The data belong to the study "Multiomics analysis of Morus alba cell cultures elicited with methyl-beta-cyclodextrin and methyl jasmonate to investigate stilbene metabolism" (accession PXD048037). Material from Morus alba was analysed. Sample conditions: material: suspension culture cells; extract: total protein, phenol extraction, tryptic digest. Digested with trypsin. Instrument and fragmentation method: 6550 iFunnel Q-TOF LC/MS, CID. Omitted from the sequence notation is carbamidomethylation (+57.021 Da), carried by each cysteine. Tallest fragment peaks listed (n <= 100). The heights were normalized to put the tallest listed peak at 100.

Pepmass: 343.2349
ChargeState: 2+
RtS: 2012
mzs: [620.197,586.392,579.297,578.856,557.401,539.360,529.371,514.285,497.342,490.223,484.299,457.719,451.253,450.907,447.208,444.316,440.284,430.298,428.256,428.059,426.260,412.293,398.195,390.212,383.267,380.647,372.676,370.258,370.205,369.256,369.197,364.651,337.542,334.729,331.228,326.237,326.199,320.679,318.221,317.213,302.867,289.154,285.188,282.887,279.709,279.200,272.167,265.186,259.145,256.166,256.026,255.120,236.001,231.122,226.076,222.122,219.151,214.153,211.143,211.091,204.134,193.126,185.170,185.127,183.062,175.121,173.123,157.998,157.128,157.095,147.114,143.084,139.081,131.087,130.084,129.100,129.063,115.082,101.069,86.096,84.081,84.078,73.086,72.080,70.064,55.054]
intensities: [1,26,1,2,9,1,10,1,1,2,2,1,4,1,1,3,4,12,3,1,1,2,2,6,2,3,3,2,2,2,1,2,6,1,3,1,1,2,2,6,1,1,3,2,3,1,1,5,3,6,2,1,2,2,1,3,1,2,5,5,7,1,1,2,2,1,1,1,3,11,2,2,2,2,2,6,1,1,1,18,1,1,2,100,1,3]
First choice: VGVIIGK - 0.65 or VGVLIGK - 0.30
The sequence fits with Ile and with Leu.
Neutral mass: 684.455 Da
Fragment assignments (first sequence): 72.080 is Imm-V | 84.081 is Imm-K-NH3 | 86.096 is Imm-L/I | 130.084 is y1-NH3 | 147.114 is y1 | 157.095 is b2 | 204.134 is y2 | 256.166 is b3 | 265.186 is y5^2+ | 285.188 is y6-NH3^2+ | 317.213 is y3 | 369.256 is b4 | 383.267 is int GVII | 412.293 is y4-H2O | 430.298 is y4 | 529.371 is y5 | 539.360 is b6 | 586.392 is y6